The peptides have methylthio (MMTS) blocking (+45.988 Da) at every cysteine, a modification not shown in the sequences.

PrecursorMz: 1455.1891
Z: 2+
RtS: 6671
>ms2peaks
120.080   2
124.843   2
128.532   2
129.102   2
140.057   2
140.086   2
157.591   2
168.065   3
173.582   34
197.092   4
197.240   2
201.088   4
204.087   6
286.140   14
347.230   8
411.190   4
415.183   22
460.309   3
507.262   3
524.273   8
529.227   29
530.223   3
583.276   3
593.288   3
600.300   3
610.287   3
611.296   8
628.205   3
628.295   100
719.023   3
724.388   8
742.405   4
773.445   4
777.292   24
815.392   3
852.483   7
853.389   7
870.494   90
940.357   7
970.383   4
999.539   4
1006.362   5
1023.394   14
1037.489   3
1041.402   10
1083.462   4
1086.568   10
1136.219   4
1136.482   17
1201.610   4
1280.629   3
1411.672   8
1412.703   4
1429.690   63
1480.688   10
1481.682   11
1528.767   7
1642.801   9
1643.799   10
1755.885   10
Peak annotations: y3 +SLK at 347.230 | y4 +I at 460.309 | y7 +PSE at 773.445 | y8 +P at 870.494 | y9 +E at 999.539 | y10 +S at 1086.568 | y13 +PMD at 1429.690 | y14 +V at 1528.767 | y15 +N at 1642.801 | y16 +I at 1755.885 | b3 +(ac)-TAA at 286.140 | b4 +E at 415.183 | b5 +N at 529.227 | b6 +V at 628.295 | b7 +C at 777.292 | b8 +Y at 940.357 | b9 +T at 1041.402 | b13 at 1480.688 | y1-18 at 129.102 | y8-18 at 852.483 | y13-18 at 1411.672 | b2-18 at 197.092 | b6-18 at 610.287 | b9-18 at 1023.394 | b10-18 at 1136.482 | a6 at 600.300 | AE internal at 201.088 | SEPP internal at 411.190 | PPSEI internal at 524.273 | b13 iso1 at 1481.682 | y15 iso1 at 1643.799
Best hit: (ac)-TAAENVCYTLINVPMDSEPPSEISLK
Estimated confidence: 0.99
Lower-ranked matches: none in contention
PTMs: acetylation on the N-terminus
Chemical formula: C125H201N29O44S3
Error: +3.2 ppm
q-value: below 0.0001
Precursor neutral mass: 2908.364 Da

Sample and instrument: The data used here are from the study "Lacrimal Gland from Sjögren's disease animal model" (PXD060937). The sample is from Mus musculus. Conditions of this sample: material: lacrimal gland; strain: NOR/LtJ (NOD-derived); health: Sjögren's disease model (dry eye); time: 38 weeks of age; extract: urea lysate, S-Trap tryptic digest. The digestion used trypsin. Spectra were recorded on Orbitrap Fusion ETD using HCD fragmentation.